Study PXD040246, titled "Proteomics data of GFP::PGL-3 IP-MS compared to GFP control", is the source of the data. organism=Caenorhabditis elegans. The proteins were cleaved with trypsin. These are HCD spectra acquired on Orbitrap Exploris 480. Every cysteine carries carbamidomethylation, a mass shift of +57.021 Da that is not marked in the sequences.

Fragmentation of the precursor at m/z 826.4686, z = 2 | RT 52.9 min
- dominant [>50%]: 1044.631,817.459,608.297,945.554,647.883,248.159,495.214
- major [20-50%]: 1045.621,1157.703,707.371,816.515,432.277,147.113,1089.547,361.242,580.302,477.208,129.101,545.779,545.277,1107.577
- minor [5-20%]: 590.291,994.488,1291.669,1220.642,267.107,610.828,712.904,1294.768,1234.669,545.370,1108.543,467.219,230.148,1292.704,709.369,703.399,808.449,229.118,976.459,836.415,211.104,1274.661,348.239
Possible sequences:
- EVEHLVEGTIIALTK (99%)
PTMs: none | Calculated monoisotopic mass: 1650.9192 Da | Precursor mass error: +2.1 ppm | Bonds covered: 12 of 14 | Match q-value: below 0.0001 | Protein match: Probable replication factor A 73 kDa subunit (rpa-1, Q19537) | Residues: 88-102 | Precursor neutral mass: 1650.923 Da | Residues whose order the peaks leave open: E1-V2, G8-T9
Identified fragments: 129.101 is y1-H2O; 147.113 is y1; 211.104 is b2-H2O; 229.118 is b2; 230.148 is y2-H2O; 248.159 is y2; 267.107 is int(EH); 361.242 is y3; 432.277 is y4; 467.219 is a4; 477.208 is b4-H2O; 495.214 is b4; 545.277 is b10-H2O++; 545.370 is y5; 545.779 is b10-H2O++ iso1; 580.302 is a5; 590.291 is b5-H2O; 608.297 is b5; 610.828 is b11++; 647.883 is y12++; 703.399 is y13-H2O++; 707.371 is b6; 816.515 is y8; 817.459 is prec-H2O++; 836.415 is b7; 945.554 is y9; 976.459 is b9-H2O; 994.488 is b9; 1044.631 is y10; 1089.547 is b10-H2O; 1107.577 is b10; 1157.703 is y11; 1220.642 is b11; 1291.669 is b12; 1294.768 is y12